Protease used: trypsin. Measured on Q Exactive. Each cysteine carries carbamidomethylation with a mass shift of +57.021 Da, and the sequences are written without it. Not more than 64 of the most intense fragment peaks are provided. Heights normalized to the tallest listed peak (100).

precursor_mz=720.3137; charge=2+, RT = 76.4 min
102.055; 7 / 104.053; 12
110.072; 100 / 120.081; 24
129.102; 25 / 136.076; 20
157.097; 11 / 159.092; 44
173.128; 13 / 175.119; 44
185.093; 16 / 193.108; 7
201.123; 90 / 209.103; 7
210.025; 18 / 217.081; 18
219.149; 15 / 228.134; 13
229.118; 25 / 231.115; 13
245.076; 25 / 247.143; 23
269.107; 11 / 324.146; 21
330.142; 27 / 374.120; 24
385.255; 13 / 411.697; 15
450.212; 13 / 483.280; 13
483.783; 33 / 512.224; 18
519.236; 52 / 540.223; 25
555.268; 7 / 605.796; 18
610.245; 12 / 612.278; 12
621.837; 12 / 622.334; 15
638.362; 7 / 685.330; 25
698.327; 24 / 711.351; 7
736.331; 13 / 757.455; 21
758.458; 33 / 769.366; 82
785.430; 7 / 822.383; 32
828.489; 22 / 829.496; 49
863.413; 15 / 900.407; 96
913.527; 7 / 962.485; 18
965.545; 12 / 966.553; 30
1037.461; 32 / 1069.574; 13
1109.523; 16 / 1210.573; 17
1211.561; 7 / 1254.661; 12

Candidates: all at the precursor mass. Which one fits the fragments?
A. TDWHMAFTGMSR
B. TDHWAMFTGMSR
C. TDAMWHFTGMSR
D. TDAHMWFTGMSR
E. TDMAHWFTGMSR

A. Tally of matched b and y ions: 10 for A, 7 for B, 5 for C, 5 for D and 5 for E.

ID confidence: 99%
Peak labels:
* 104.053 = M immonium
* 110.072 = H immonium
* 120.081 = F immonium
* 159.092 = W immonium
* 175.119 = y1
* 217.081 = b2
* 450.212 = y4
* 512.224 = a4
* 519.236 = y9 2+
* 540.223 = b4
* 612.278 = y10 2+
* 698.327 = y6
* 769.366 = y7
* 900.407 = y8
* 1037.461 = y9
Probable second peptide in the scan: DEEVHAGLGELLR, 2+, precursor 719.37. Ions: b2 245.076, b3 374.120, b5 610.245, y7 757.455, y8 828.489